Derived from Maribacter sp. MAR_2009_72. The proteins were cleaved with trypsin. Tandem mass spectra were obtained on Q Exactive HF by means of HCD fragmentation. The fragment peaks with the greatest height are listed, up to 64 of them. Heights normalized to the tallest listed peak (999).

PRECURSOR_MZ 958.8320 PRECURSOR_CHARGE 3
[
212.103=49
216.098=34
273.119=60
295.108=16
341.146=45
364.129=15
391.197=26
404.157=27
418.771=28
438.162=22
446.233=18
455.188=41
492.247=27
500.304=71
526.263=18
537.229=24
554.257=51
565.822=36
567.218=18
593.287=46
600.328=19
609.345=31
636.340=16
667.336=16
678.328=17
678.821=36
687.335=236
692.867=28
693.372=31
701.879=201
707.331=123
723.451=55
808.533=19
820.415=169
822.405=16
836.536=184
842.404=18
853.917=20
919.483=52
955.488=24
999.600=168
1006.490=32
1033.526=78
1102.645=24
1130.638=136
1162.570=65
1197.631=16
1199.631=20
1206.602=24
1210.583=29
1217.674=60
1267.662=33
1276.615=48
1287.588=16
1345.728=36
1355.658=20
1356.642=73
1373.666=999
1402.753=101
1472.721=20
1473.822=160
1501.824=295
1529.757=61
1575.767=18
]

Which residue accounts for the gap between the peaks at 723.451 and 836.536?
For a gap of 113.085, the match is leucine or isoleucine (L/I), with residue mass 113.084.

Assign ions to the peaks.
m/z 391.20: y3
m/z 492.25: y4
m/z 593.29: y5
m/z 707.33: y6
m/z 820.42: y7
m/z 919.48: y8
m/z 1033.53: y9
m/z 1162.57: y10
m/z 1276.62: y11
m/z 1373.67: y12
m/z 687.34: y12++
m/z 1472.72: y13
m/z 1529.76: y14
m/z 723.45: b7
m/z 836.54: b8
m/z 418.77: b8++
m/z 999.60: b9
m/z 500.30: b9++
m/z 1130.64: b10
m/z 565.82: b10++
m/z 1217.67: b11
m/z 609.35: b11++
m/z 1345.73: b12
m/z 1402.75: b13
m/z 701.88: b13++
m/z 1501.82: b14
m/z 1355.66: y12-H2O
m/z 1356.64: y12-NH3
m/z 678.33: y12-H2O++
m/z 678.82: y12-NH3++
m/z 600.33: b11-H2O++
m/z 692.87: b13-H2O++
m/z 693.37: b13-NH3++
m/z 1102.65: a10
m/z 1473.82: a14
m/z 212.10: PN internal
m/z 216.10: SQ internal
m/z 273.12: SQG internal
m/z 341.15: PNE internal
m/z 404.16: MSQG internal
m/z 455.19: PNEN internal
m/z 554.26: PNENV internal
m/z 667.34: PNENVI internal

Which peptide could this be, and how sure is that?
RPLLGSVIYMSQGVPNENVINTTSER [0.99]

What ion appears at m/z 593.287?
What appears at m/z 593.287 is y5, namely the last 5 residues (TTSER), charge 1+.

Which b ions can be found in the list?
b7, b8, b9, b10, b11, b12, b13 and b14.

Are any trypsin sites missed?
It has none.